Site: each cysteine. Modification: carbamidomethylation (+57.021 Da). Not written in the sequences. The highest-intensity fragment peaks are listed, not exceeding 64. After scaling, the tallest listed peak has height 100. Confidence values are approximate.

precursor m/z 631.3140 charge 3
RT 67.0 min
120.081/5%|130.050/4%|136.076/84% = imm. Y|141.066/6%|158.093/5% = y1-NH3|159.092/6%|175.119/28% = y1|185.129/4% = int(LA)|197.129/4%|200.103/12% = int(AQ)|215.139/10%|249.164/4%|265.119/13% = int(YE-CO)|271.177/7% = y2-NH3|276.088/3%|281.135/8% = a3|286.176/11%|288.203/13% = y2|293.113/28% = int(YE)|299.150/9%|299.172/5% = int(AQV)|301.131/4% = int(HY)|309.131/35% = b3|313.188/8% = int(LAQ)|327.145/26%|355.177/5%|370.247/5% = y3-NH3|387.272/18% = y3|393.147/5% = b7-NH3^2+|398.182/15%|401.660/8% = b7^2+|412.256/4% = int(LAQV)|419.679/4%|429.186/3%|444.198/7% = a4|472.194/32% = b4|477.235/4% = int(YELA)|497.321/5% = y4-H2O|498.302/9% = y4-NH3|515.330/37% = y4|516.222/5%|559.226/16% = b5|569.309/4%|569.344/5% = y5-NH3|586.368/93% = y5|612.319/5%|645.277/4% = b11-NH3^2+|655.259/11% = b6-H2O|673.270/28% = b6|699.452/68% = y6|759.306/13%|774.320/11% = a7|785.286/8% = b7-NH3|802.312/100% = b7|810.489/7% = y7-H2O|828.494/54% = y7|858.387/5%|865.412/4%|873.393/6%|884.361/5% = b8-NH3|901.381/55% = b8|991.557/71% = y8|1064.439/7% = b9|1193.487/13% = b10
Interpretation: (+43.01)-GAHYSNEVYELAQVLR
Confidence in the match: 0.99
Calculated monoisotopic mass: 1890.9224 Da
Explained intensity: 86%
Protein match: GTPase IMAP family member 1 (GIMAP1, Q8WWP7)
Residues: 217-232
Taxon: Homo sapiens
Precursor neutral mass: 1890.920 Da
Residues whose order the peaks leave open: G1-H3

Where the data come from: Biological source: Homo sapiens. Conditions of this sample: clinical group: histologically normal; time: adult; material: monocytes; extract: basic reversed-phase peptide fractionation; method: basic reversed-phase fractionation, LTQ Orbitrap Elite; fraction: 15. Proteolysis: trypsin. Peptide fragmentation: HCD.